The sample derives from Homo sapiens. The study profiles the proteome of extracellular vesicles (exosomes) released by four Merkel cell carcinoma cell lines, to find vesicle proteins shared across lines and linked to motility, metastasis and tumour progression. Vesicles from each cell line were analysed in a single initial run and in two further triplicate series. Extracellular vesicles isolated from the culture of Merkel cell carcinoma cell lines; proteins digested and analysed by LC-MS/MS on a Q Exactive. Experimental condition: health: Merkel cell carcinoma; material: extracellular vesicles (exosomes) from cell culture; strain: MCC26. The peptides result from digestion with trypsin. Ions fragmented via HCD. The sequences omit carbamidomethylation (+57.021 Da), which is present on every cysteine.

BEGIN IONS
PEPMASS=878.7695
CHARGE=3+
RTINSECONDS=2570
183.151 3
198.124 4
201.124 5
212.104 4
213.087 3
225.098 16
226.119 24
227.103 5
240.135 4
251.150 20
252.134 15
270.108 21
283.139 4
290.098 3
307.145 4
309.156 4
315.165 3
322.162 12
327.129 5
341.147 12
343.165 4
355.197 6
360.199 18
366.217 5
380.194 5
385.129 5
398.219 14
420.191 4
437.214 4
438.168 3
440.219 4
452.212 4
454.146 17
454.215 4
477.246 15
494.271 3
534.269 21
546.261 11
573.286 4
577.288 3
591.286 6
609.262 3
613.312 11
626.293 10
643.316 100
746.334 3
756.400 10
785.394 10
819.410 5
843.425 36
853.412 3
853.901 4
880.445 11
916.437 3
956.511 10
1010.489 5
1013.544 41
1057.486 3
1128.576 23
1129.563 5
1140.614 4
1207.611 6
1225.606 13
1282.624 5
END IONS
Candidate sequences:
1. GDIGPPGPQGPPGPQGPN[Deamidated]GLSIPGEQGR, probability 0.90
Modified residues: deamidation on N18 | Formula: C113H176N34O39 | Calculated monoisotopic mass: 2633.2834 Da | Mass error: +1.2 ppm | Protein: Collagen alpha-1(XII) chain (COL12A1, Q99715)
Peak labels: {"643.316": "y_6", "1013.544": "y_10", "843.425": "y_8", "226.119": "internal PQ", "1128.576": "y_11", "270.108": "internal GPN[Deamidated]", "534.269": "internal PPGPQG", "360.199": "y_3", "252.134": "internal GPP", "477.246": "internal PPGPQ", "1225.606": "y_12", "322.162": "y_6++", "546.261": "y_5", "613.312": "y_12++", "956.511": "y_9", "756.400": "y_7", "626.293": "y_6-NH3", "355.197": "internal SIPG", "1207.611": "y_12-H2O", "327.129": "internal GPN[Deamidated]G", "1282.624": "y_13", "380.194": "internal PGPQ", "201.124": "internal LS", "819.410": "b_9", "283.139": "internal GPQ", "440.219": "b_5", "309.156": "internal GPPG", "343.165": "b_4", "437.214": "internal PGPQG", "198.124": "internal PQ-CO", "315.165": "a_4", "213.087": "internal PN[Deamidated]"}